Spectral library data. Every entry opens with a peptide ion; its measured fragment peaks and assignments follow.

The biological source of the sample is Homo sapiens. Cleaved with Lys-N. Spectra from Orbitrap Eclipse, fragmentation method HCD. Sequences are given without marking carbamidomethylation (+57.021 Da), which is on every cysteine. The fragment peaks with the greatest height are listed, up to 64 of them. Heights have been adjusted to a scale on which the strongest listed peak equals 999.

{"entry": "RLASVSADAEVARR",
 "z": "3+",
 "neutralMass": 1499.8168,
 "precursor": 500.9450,
 "peak_list": [[1099.85,37],[1000.50,113,"b10"],[871.45,119,"b9"],[870.44,41,"y8-NH3"],[800.61,56],[800.42,693,"b8"],[799.40,108,"y7-NH3"],[783.40,75,"b8-NH3"],[728.45,62],[721.39,93],[706.76,37],[701.40,43,"y6"],[685.39,113,"b7"],[684.38,89,"y6-NH3"],[677.86,53],[673.37,286,"y13(2+) iso1"],[672.87,262,"y13(2+)"],[663.86,158,"b13(2+)"],[650.37,36],[641.36,36],[616.32,234,"y12(2+)"],[614.35,142,"b6"],[613.34,112,"y5-NH3"],[597.34,35,"b6-NH3"],[527.33,124,"b5"],[499.34,55],[495.27,461,"precursor-NH3(3+)"],[494.94,135,"precursor-H2O(3+)"],[492.27,41],[490.94,45],[485.29,54],[484.30,121,"y4-NH3"],[481.59,36],[481.27,65],[452.26,42],[444.74,42],[428.26,66,"b4"],[402.26,60,"y3"],[399.71,40,"y7-H2O(2+)"],[385.23,117,"y3-NH3"],[351.26,51],[351.21,999,"y6(2+)"],[327.62,33],[307.68,45,"b6(2+)"],[274.10,56,"internal-SAD"],[251.17,187,"y4(2+)"],[244.13,51],[229.03,65],[187.07,30,"internal-AD"],[183.15,36],[175.12,308,"y1"],[173.09,34],[159.08,61,"internal-AS"],[156.08,45],[141.58,34],[136.08,48],[129.10,236],[120.08,38]]}
Chance of being right: 99%

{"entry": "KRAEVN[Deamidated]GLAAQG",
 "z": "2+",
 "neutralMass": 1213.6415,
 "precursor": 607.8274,
 "peak_list": [[1011.55,999,"b10"],[994.53,32,"b10-NH3"],[983.56,463,"a10"],[940.52,888,"b9"],[923.49,47,"b9-NH3"],[912.53,356,"a9"],[898.48,82],[884.47,37],[869.48,446,"b8"],[852.46,42,"b8-NH3"],[841.49,280,"a8"],[827.44,270],[770.41,39],[756.40,274,"b7"],[725.39,48],[699.38,658,"b6"],[655.38,117],[602.36,37],[599.31,138,"precursor-NH3(2+)"],[584.35,271,"b5"],[570.31,189,"b11(2+)"],[561.80,51,"b11-NH3(2+)"],[556.36,116,"a5"],[520.80,33],[514.80,242],[506.28,345,"b10(2+)"],[497.28,39,"b10-H2O(2+)"],[492.28,105],[485.28,130,"b4"],[483.77,42],[470.76,581,"b9(2+)"],[461.76,102,"b9-H2O(2+)"],[456.76,221],[447.76,77],[435.24,256,"b8(2+)"],[426.24,47,"b8-H2O(2+)"],[421.25,251],[414.22,118],[412.24,35],[378.70,44,"b7(2+)"],[357.17,42,"internal-N[Deamidated]GLA"],[346.17,33,"y4"],[313.19,35,"internal-GLAA"],[286.14,72,"internal-N[Deamidated]GL"],[285.20,32,"b2"],[275.13,169,"y3"],[271.14,78,"internal-AAQ"],[258.14,42],[258.11,250,"y3-NH3"],[244.13,42],[244.09,35],[242.15,49,"internal-GLA"],[240.10,50],[229.03,86],[204.12,39],[204.10,571,"y2"],[200.10,333,"internal-AQ"],[187.07,430,"y2-NH3"],[186.09,464,"y2-H2O"],[183.08,92],[160.11,37],[143.08,142,"internal-AA"],[141.10,33],[129.10,93]]}
Chance of being right: 99%